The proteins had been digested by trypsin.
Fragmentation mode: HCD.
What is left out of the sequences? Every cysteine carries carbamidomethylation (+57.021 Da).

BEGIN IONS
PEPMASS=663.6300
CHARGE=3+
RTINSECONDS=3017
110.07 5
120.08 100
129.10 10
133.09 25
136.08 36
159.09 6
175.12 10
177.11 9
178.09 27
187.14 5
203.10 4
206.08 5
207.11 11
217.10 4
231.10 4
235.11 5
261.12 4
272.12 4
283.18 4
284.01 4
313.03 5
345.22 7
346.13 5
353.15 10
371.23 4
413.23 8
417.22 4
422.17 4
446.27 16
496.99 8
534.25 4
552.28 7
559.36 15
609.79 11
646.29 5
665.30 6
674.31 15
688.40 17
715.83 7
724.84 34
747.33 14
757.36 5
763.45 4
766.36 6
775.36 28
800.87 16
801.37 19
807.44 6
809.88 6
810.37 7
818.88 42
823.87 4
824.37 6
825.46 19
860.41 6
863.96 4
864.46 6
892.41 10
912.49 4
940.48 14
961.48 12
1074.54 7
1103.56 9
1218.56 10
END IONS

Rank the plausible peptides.
(ac)-YFSTTEDYDHEITGLR - 90%

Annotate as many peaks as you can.
m/z 110.07: imm H
m/z 120.08: imm F
m/z 136.08: imm Y
m/z 175.12: y1
m/z 178.09: a1
m/z 203.10: internal TT
m/z 206.08: b1
m/z 207.11: internal FS-28
m/z 217.10: internal FS-18
m/z 231.10: internal TE
m/z 235.11: internal FS
m/z 345.22: y3
m/z 346.13: internal TED
m/z 353.15: b2
m/z 413.23: y7(2+)
m/z 422.17: b3-18
m/z 446.27: y4
m/z 552.28: y9(2+)
m/z 559.36: y5
m/z 609.79: y10(2+)
m/z 665.30: y11-18(2+)
m/z 674.31: y11(2+)
m/z 688.40: y6
m/z 715.83: y12-18(2+)
m/z 724.84: y12(2+)
m/z 766.36: y13-18(2+)
m/z 775.36: y13(2+)
m/z 807.44: y7-18
m/z 809.88: y14-18(2+)
m/z 810.37: y14-17(2+)
m/z 818.88: y14(2+)
m/z 825.46: y7
m/z 892.41: y15(2+)
m/z 940.48: y8
m/z 1103.56: y9
m/z 1218.56: y10

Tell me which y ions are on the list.
y1, y3, y4, y5, y6, y7, y8, y9, y10, y11, y12, y13, y14 and y15.

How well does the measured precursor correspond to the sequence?
m/z calculated: 663.6339. Resulting error: -5.9 ppm.

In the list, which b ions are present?
b1 and b2.